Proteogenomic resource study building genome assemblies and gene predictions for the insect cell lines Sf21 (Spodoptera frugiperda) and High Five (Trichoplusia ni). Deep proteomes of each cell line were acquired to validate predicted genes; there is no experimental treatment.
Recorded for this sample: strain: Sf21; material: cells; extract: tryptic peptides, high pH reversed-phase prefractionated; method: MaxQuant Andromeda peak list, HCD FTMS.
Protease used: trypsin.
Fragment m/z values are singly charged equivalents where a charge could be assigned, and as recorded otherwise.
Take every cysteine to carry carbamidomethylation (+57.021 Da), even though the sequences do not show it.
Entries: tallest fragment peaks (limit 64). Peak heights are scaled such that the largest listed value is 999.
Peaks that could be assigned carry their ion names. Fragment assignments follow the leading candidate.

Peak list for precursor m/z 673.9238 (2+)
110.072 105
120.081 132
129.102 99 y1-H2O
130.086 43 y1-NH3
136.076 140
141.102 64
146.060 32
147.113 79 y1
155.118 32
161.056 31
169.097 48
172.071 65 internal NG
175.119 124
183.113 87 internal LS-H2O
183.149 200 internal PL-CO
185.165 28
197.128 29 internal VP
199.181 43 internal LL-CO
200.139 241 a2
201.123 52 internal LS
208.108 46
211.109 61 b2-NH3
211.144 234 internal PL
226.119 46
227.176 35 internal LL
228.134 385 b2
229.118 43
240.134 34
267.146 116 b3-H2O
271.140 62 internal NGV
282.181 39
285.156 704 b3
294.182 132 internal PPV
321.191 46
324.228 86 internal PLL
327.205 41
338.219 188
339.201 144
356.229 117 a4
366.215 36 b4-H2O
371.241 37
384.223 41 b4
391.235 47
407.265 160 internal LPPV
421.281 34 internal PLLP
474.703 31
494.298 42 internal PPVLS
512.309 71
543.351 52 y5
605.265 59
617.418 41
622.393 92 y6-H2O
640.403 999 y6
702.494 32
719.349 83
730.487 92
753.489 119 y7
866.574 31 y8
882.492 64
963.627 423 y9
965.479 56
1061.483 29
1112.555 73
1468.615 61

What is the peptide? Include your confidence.
LNGVPLLPPVLSK, probability 0.99